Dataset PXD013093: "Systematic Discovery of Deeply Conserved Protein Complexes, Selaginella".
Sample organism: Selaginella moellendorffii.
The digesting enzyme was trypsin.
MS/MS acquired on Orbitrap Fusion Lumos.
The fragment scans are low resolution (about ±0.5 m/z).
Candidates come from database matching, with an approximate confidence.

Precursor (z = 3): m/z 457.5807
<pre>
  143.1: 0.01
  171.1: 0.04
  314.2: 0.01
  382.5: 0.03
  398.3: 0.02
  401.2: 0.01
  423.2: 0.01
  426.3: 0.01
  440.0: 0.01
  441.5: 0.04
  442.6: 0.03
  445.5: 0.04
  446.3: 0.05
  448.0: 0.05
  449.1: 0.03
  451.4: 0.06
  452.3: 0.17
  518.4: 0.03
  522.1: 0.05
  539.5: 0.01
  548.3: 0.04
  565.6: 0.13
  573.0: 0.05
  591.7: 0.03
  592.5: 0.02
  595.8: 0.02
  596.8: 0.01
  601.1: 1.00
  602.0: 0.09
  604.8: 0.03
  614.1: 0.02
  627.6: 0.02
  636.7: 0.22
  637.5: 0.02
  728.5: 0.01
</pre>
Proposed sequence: VAASGNLDSSKPPK - 0.90
Chemical formula: C58H99N17O21
Precursor mass error: +0.1 ppm
Bond coverage: 4 of 13
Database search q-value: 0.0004
Protein match: Outer envelope pore protein 24, chloroplastic (SELMODRAFT_444863, D8SDI8)
Protein positions: 193-206
Observed mass: 1369.720 Da
Stretches of unproven order: G5-K14
Annotated peaks: 171.1 is b2, 451.4 is y4-18, 522.1 is y10^2, 565.6 is y11^2, 601.1 is y12^2, 636.7 is y13^2